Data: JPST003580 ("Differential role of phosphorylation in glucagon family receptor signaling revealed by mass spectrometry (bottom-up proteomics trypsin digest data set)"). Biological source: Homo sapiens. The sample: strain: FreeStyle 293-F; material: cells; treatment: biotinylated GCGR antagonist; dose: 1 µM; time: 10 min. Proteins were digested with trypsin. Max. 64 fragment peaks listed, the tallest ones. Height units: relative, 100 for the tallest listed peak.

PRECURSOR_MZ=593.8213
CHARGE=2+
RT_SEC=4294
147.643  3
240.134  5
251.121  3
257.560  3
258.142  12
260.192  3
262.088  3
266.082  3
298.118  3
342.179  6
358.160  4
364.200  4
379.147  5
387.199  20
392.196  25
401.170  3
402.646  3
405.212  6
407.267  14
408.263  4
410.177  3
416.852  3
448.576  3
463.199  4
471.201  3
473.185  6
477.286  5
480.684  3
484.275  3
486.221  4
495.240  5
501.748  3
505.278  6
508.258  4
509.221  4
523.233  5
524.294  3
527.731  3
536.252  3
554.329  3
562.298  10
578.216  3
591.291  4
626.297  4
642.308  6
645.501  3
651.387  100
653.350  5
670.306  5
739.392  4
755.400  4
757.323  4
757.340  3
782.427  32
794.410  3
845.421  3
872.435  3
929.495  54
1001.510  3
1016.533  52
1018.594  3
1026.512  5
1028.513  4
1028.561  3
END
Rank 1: [+57.0215]-LSFMPFFLK (confidence 80%)
Observed mass: 1185.628 Da
Assigned peaks:
y5 651.387
y7 929.495
y8 1016.533
y6 782.427
int PFF 392.196
b3-H2O 387.199
y3 407.267
b2 258.142
b3 405.212
int PFFL 505.278
b2-H2O 240.134
int SFMP 463.199
a4 508.258
y4 554.329
b4 536.252